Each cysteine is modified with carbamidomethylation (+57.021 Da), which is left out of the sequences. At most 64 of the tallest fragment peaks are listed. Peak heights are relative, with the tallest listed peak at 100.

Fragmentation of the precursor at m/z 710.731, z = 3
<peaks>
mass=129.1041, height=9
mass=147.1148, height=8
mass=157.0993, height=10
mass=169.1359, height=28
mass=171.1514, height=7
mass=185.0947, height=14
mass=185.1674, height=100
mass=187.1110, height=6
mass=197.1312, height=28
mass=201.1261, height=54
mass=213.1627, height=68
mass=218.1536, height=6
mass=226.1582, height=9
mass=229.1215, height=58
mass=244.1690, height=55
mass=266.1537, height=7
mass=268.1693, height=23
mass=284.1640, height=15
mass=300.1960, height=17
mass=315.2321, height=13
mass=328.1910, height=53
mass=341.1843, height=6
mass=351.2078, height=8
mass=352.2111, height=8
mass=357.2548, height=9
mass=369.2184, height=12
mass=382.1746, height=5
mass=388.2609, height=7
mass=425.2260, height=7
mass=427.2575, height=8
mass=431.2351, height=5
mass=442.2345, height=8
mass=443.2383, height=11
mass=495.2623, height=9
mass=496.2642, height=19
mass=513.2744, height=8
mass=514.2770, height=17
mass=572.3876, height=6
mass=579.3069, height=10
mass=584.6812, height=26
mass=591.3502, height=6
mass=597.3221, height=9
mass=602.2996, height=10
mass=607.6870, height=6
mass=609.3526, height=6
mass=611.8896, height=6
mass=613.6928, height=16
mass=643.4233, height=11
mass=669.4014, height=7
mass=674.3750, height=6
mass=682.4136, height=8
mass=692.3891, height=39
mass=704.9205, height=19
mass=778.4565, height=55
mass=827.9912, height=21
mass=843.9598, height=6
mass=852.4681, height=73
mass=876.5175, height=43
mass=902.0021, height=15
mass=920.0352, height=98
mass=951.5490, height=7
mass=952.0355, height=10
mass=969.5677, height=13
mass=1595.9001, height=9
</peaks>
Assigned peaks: {"y1 +K": 147.1148, "y2 +A": 218.1536, "y4 +AV": 388.2609, "y6 +AI": 572.3876, "y7 +A": 643.4233, "y17^2+": 852.4681, "y18^2+ +V": 902.0021, "b2 +DI": 229.1215, "b3 +V": 328.1910, "b4 +V": 427.2575, "y1-18": 129.1041, "y17-17^2+": 843.9598, "a2": 201.1261, "a3": 300.1960}
Interpretation: DIVVPGEHNVENALAAIAVAK, 90%
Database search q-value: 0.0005
Protein: UDP-N-acetylmuramoylalanine--D-glutamate ligase (murD, A0AAW8REG1)
Residues: 274-294

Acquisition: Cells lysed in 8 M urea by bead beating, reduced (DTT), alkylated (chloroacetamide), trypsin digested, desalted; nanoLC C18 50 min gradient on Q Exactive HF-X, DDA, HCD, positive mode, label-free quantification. Experimental condition: material: bacterial cells; medium: meat simulation medium; time: exponential growth phase. Peptides were generated by digestion with trypsin. Instrument: Q Exactive HF-X (fragmentation by HCD).